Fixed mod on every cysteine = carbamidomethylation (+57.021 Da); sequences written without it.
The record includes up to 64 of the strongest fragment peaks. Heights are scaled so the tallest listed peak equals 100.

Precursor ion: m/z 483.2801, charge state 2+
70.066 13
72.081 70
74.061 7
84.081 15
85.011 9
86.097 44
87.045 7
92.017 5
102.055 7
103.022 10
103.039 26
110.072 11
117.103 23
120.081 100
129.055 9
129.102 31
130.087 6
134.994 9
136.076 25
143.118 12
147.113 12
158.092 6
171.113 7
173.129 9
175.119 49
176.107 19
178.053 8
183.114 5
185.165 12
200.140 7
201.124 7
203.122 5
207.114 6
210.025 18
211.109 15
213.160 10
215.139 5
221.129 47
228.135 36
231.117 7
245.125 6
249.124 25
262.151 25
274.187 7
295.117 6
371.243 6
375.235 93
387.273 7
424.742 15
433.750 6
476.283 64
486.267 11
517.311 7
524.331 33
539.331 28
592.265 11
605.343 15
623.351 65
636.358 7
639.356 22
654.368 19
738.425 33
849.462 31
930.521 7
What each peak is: 175.119 y(1) +R; 274.187 y(2) +V; 387.273 y(3) +I; 524.331 y(4) +H; 639.356 y(5) +D; 738.425 y(6) +V; 433.750 y(7)(2+) +Q; 228.135 b(2) +VQ; 158.092 y(1)-17; 849.462 y(7)-17; 424.742 y(7)-18(2+); 211.109 b(2)-17; 200.140 a(2); 72.081 imm(V); 86.097 imm(L/I); 110.072 imm(H)
What it could be:
#1 VQVDHIVR	99%
Molecular formula: C42H72N14O12
Calculated monoisotopic mass: 964.5454 Da
Precursor mass error: +0.2 ppm
Organism: Saccharomyces cerevisiae
Precursor neutral mass: 964.546 Da

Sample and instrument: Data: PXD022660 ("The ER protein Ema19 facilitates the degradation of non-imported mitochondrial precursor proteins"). Species listed for the study: Chlamydomonas reinhardtii and Saccharomyces cerevisiae. Experimental condition: material: cell lysate; medium: full medium with 2% glucose; extract: GFP-Trap co-immunoprecipitation, on-bead tryptic digest. Digestion was done with trypsin. The instrument used was Q Exactive HF. The software merged each recognised isotope cluster into one peak at charge 1.